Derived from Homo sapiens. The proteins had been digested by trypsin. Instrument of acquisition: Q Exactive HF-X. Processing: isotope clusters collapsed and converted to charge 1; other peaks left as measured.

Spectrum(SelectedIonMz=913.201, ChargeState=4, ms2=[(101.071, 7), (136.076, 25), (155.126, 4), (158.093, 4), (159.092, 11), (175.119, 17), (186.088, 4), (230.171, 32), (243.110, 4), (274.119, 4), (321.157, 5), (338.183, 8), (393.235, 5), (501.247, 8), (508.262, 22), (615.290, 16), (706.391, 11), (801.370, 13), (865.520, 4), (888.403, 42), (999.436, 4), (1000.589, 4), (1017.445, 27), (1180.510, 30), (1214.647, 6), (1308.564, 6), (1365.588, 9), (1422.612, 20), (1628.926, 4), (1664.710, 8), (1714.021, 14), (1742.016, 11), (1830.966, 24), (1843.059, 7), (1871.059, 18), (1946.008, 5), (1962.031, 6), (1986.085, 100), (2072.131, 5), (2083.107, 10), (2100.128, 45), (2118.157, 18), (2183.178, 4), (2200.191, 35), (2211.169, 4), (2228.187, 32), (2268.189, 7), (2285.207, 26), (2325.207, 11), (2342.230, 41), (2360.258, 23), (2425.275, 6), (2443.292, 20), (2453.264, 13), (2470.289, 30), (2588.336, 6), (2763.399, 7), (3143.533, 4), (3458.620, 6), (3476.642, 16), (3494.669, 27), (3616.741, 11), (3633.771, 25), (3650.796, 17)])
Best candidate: [TMT6plex]-YDK[TMT6plex]YGEK[TMT6plex]GLEDNQGGQYESWNYYR
Confidence: high
PTMs: a TMT 6/10/11-plex tag on the N-terminus, a TMT 6/10/11-plex tag on K3 and a TMT 6/10/11-plex tag on K7
Elemental formula: C156[13C]12H240N37[15N]3O51
Monoisotopic mass: 3648.7730 Da
Share of listed intensity explained: 75%
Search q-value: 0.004
Protein match: DnaJ homolog subfamily C member 10 (DNAJC10, Q8IXB1)
Protein positions: 96-119
Order not fixed by the main ion series: Y4-E6, K7-G8
Fragment matches: {"1986.085": "b11", "2100.128": "b12", "888.403": "y6", "2342.230": "b15", "2200.191": "a13", "2228.187": "b13", "230.171": "intact tag", "2470.289": "b16", "1180.510": "y8", "1017.445": "y7", "2285.207": "b14", "136.076": "Imm-Y", "508.262": "b2", "1422.612": "y11", "1871.059": "b10", "175.119": "y1", "615.290": "y4", "1714.021": "a9", "801.370": "y5", "2453.264": "b16-NH3", "2325.207": "b15-NH3", "1742.016": "b9", "159.092": "Imm-W", "2083.107": "b12-NH3", "1365.588": "y10", "501.247": "y3", "1664.710": "y13", "338.183": "y2", "2268.189": "b14-NH3", "1843.059": "a10", "101.071": "Imm-Q", "1308.564": "y9", "1214.647": "b6", "393.235": "b1", "2072.131": "a12", "321.157": "y2-NH3", "999.436": "y7-H2O", "1628.926": "b8", "865.520": "b3", "186.088": "int QG", "274.119": "int SW", "243.110": "int NQ", "2211.169": "b13-NH3", "158.093": "y1-NH3"}